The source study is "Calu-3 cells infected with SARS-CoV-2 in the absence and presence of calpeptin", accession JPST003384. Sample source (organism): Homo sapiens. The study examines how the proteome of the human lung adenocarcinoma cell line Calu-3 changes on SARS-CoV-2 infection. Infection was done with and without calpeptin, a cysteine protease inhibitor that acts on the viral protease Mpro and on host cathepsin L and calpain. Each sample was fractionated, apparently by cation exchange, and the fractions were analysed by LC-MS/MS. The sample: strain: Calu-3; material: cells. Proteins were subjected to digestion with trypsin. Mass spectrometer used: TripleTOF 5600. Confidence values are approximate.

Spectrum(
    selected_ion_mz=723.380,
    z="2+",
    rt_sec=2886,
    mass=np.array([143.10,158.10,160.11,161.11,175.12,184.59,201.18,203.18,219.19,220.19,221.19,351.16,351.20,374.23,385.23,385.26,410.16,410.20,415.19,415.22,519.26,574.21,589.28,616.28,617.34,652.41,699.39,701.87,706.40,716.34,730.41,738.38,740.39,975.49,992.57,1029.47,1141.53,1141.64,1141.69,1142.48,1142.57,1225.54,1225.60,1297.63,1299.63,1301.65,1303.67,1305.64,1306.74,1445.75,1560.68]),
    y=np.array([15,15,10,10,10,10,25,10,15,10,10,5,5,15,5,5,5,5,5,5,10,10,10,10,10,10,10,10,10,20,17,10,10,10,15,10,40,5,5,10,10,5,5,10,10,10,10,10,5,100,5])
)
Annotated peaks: y1 = 175.12 | y5 = 617.34 | y6 = 730.41 | y8 = 992.57 | b3 = 716.34 | b7-NH3 = 1141.53 | a2 = 589.28
Likeliest peptide: [+304.2054]-C[+45.9877]YVLSQNLR
Est. probability: 0.98
Mods: an iTRAQ 8-plex tag on the N-terminus and methylthio (MMTS) blocking on C1
Theoretical neutral mass: 1444.7473 Da
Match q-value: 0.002
Observed mass: 1444.745 Da
Stretches of unproven order: Y2-V3, S5-L8